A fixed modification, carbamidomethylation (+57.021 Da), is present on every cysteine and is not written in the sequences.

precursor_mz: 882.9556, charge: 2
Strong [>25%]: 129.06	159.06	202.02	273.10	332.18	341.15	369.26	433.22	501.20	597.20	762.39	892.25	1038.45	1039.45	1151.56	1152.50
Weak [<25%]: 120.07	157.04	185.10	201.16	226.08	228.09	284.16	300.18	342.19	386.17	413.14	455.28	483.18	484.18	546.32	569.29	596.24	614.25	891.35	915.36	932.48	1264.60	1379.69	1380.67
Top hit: SNALDIIFQ[Deamidated]TDLTGQK
ID confidence: 99%
Modified residues: deamidation on Q9; Formula: C77H125N19O28; Precursor error: +1.4 ppm; Share of listed intensity explained: 72%; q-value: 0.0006; Measured neutral mass: 1763.897 Da; Residues the ladder does not order: S1-N2, T10-D11, G14-K16
Assignments:
imm F: 120.07
y1-18: 129.06
b2-17: 185.10
b2: 202.02
b3: 273.10
y3: 332.18
b4: 386.17
y4: 433.22
b5-18: 483.18
b5: 501.20
y5: 546.32
b6-18: 596.24
b6-17: 597.20
b6: 614.25
y7: 762.39
y8: 891.35
y9: 1038.45
y9 iso1: 1039.45
y10: 1151.56
y10 iso1: 1152.50
y11: 1264.60
y12: 1379.69
y12 iso1: 1380.67

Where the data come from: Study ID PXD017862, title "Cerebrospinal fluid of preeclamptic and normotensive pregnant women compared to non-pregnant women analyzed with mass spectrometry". The sample material stems from Homo sapiens. CSF (1 mL) taken before anesthetic administration, centrifuged within one hour, stored at -80 °C; label-free LC-MS/MS on an Orbitrap Fusion Lumos. Conditions of this sample: material: cerebrospinal fluid. Proteins were proteolysed with trypsin. Peptides were fragmented with HCD and the spectra were recorded on Orbitrap Fusion Lumos. Fragment tolerance: 0.5 m/z.